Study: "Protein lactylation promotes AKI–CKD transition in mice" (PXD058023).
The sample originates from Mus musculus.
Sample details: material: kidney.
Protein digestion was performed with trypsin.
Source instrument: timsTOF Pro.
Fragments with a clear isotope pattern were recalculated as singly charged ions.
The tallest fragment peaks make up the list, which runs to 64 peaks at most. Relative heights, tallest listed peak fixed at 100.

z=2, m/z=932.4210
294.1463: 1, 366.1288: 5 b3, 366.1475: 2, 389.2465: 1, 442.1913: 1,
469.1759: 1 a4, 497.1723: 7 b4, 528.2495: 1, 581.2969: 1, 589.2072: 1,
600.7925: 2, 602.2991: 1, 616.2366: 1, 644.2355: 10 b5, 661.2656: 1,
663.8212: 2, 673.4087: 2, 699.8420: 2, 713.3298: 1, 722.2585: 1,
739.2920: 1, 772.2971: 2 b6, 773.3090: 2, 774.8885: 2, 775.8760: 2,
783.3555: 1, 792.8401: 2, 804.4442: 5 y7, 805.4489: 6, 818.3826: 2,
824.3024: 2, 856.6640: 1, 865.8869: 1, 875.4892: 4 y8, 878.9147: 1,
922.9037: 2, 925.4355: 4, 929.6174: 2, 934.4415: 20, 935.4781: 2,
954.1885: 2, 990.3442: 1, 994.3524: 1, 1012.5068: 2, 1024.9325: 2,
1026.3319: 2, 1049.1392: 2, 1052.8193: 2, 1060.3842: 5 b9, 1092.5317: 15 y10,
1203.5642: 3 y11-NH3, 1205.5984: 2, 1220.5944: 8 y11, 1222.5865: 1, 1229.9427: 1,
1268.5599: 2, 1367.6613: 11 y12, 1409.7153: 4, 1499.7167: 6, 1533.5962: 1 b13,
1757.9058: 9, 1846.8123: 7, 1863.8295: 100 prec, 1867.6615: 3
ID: SDYMFQC(cam)GADGSK(hib)ALK, 40%
Measured neutral mass: 1862.827 Da